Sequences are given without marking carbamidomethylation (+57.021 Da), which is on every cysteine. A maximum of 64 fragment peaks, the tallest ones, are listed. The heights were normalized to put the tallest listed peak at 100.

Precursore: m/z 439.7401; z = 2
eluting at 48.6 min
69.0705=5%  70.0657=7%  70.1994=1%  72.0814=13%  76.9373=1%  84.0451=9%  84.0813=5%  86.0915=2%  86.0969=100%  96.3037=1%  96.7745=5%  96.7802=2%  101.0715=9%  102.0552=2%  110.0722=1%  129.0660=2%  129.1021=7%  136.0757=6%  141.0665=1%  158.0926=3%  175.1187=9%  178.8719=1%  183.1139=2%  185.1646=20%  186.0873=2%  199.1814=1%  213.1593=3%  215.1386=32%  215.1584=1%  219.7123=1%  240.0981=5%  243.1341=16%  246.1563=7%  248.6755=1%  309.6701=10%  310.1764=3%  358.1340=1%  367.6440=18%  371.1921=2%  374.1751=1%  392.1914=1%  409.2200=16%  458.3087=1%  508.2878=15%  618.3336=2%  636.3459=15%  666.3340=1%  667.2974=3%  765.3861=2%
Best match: IEQVYAR 99%
Mods: none
Formula: C39H63N11O12
Calculated mass: 877.4658 Da
Precursor error: -0.1 ppm
Bonds covered: 6 of 6
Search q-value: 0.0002
Neutral mass: 877.466 Da
Ions assigned: [(175.1187, "y1"), (246.1563, "y2"), (409.2200, "y3"), (508.2878, "y4"), (636.3459, "y5"), (765.3861, "y6"), (243.1341, "b2"), (371.1921, "b3"), (158.0926, "y1-NH3"), (392.1914, "y3-NH3"), (215.1386, "a2"), (72.0814, "imm(V)"), (84.0451, "imm(E-H2O)"), (86.0969, "imm(L/I)"), (101.0715, "imm(Q)"), (102.0552, "imm(E)"), (136.0757, "imm(Y)")]

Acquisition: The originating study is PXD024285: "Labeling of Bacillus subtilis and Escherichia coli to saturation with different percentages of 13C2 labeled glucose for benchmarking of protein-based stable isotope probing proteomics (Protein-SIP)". Species in the dataset: Escherichia coli and Bacillus subtilis subsp. subtilis 6051-HGW. Recorded for this sample: strain: K12; material: cells; medium: M9 minimal medium with glucose; treatment: glucose-2-13C labeling; dose: 0% 13C2 glucose (natural abundance). The sample was digested using trypsin. Mass spectrometer: Q Exactive Plus. Fragmentation method: HCD.